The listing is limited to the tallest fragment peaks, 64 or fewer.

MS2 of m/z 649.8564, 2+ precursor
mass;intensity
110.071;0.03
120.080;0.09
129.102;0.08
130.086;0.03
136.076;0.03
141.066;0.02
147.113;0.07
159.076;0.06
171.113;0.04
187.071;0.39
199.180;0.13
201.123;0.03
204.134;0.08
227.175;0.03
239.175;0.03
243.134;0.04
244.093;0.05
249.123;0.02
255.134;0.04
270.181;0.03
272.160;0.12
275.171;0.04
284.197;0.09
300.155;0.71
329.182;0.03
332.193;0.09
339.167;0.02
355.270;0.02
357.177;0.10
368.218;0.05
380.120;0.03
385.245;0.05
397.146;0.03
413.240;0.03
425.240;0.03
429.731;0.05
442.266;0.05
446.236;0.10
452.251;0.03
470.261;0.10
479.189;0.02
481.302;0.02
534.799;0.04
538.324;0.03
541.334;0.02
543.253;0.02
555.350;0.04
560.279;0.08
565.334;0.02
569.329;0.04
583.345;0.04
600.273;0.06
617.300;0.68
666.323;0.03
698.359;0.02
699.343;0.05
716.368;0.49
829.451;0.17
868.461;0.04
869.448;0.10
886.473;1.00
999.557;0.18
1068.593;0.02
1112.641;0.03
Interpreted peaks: 147.113 is y1, 204.134 is y2, 275.171 is y3, 332.193 is y4, 446.236 is y5, 560.279 is y6, 617.300 is y7, 716.368 is y8, 829.451 is y9, 886.473 is y10, 999.557 is y11, 1112.641 is y12, 187.071 is b2, 300.155 is b3, 413.240 is b4, 470.261 is b5, 583.345 is b6, 129.102 is y1-H2O, 130.086 is y1-NH3, 543.253 is y6-NH3, 600.273 is y7-NH3, 699.343 is y8-NH3, 869.448 is y10-NH3, 452.251 is b5-H2O, 565.334 is b6-H2O, 159.076 is a2, 272.160 is a3, 385.245 is a4, 442.266 is a5, 555.350 is a6, 171.113 is int(IG), 199.180 is int(LI-CO), 227.175 is int(LI), 243.134 is int(EL), 270.181 is int(GLV), 284.197 is int(LIG)
Rank 1: GELIGLVGNNGAGK
Chance of being right: 99%
Chemical formula: C55H95N17O19; Theoretical neutral mass: 1297.6990 Da; Precursor mass error: -0.6 ppm; Intensity explained: 85%; Backbone bonds with an ion: 12 of 13; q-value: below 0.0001

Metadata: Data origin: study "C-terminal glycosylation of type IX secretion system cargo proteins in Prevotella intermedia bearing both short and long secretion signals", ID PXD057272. The material is from Prevotella intermedia ATCC 25611 = DSM 20706. The sample: strain: ATCC 25611; medium: brain-heart infusion and tryptic soy broth with hemin, vitamin K and cysteine; time: 24 h growth. Cleavage enzyme: trypsin. For these measurements the instrument was Orbitrap Fusion Lumos.